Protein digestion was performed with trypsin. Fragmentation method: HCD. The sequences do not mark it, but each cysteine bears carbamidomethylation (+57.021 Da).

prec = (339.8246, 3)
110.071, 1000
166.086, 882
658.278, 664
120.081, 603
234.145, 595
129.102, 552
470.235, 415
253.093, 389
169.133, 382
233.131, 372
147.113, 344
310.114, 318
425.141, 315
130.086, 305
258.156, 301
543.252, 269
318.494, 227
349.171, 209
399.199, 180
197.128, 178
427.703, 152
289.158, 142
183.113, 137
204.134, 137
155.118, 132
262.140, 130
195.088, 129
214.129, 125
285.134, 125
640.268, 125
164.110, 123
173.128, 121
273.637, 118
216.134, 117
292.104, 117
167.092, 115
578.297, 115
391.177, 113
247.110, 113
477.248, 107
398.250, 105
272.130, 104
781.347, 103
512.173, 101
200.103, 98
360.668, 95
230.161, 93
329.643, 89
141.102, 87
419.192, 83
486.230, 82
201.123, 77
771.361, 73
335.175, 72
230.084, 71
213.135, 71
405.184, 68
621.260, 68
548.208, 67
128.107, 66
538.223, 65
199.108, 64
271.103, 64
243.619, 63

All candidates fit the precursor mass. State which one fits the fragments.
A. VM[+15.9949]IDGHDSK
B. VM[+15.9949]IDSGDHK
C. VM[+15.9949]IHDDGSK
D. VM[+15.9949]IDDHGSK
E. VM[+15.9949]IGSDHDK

It's A: VM[+15.9949]IDGHDSK. The matched b and y ions number 11 for A, 9 for B, 6 for C, 8 for D and 8 for E.

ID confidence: fairly high
Peak annotations: 110.071: immonium H, 129.102: y1-18, 130.086: y1-17, 147.113: y1, 166.086: y3-18^2, 183.113: b2-64, 216.134: y2-18, 234.145: y2, 243.619: y4^2, 247.110: b2, 272.130: y5^2, 310.114: internal DGH, 318.494: precursor-64^3, 329.643: y6^2, 349.171: y3, 425.141: internal DGHD, 486.230: y4, 543.252: y5, 640.268: y6-18, 658.278: y6, 771.361: y7